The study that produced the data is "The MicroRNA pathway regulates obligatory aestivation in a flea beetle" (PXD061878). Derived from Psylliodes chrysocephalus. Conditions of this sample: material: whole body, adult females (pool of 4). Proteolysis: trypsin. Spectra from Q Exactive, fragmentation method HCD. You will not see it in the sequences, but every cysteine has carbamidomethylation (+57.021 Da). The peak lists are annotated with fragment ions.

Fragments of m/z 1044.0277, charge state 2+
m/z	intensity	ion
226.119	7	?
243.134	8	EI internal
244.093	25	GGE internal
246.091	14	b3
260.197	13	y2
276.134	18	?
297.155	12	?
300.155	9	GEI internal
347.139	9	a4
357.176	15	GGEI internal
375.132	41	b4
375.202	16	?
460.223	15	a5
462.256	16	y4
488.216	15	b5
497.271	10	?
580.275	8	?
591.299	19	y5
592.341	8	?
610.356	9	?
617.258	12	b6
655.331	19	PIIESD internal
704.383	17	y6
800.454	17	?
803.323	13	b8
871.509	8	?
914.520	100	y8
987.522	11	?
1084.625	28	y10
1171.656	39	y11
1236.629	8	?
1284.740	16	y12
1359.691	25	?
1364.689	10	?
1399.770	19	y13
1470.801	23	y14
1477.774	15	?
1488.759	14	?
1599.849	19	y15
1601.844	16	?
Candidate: MGGEIEADLSGIPIIESDIK - 0.90
Modifications: none | Formula: C90H151N21O33S | Calculated mass: 2086.0504 Da | Bond coverage: 13 of 19 | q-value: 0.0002 | Protein match: Saccharopine dehydrogenase NADP binding domain-containing protein (PSYICH_LOCUS12956, A0A9P0D3T0) | Location: 57-76 | Taxon: Psylliodes chrysocephalus | Order not fixed by the main ion series: M1-G3, G11-I12, P13-I14, S17-D18, I19-K20